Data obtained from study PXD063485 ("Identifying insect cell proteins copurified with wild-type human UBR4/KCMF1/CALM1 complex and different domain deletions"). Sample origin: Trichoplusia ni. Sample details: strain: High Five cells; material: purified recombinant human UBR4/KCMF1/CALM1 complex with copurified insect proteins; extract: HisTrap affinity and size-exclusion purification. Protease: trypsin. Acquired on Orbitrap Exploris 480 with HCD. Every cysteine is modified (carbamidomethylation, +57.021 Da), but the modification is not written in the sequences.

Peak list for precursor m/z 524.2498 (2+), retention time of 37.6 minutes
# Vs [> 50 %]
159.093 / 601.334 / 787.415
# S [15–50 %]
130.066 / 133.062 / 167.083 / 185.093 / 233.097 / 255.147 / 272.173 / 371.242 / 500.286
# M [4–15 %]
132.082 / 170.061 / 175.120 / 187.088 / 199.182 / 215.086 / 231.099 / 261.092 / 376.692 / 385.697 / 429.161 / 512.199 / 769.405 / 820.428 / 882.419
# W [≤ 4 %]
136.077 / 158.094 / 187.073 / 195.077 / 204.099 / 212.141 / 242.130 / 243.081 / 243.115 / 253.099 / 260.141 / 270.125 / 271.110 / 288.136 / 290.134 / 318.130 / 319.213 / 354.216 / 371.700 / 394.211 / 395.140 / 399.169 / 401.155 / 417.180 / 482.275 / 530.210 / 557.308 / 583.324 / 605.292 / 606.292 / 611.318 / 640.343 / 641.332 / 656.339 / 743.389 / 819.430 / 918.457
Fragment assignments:
- y1, 175.12
- y2, 272.17
- y3, 371.24
- y4, 500.29
- y5, 601.33
- y6, 787.42
- y6²⁺, 394.21
- y7, 918.46
- b2, 261.09
- y1-NH3, 158.09
- y2-NH3, 255.15
- y3-NH3, 354.22
- y4-H2O, 482.28
- y4-NH3²⁺, 242.13
- y5-H2O, 583.32
- y6-H2O, 769.41
- y6-NH3²⁺, 385.70
- b2-H2O, 243.08
- b3-H2O, 429.16
- b4-H2O, 530.21
- a2, 233.10
- internal-TE, 231.10
- internal-WT-CO, 260.14
- internal-WT-H2O, 270.13
- internal-WT, 288.14
- internal-MW-CO, 290.13
- internal-MW, 318.13
- internal-WTE-H2O, 399.17
- internal-WTE, 417.18
- immonium W, 159.09
Peptide call: EMWTEVPR 0.99
Modified residues: none | Elemental formula: C46H70N12O14S | Monoisotopic mass: 1046.4855 Da | Intensity explained: 71% | Protein: Small nuclear ribonucleoprotein Sm D2 (LOC113495364, A0A7E5VNE9) | Location: 72-79 | Organism: Trichoplusia ni | Neutral mass: 1046.485 Da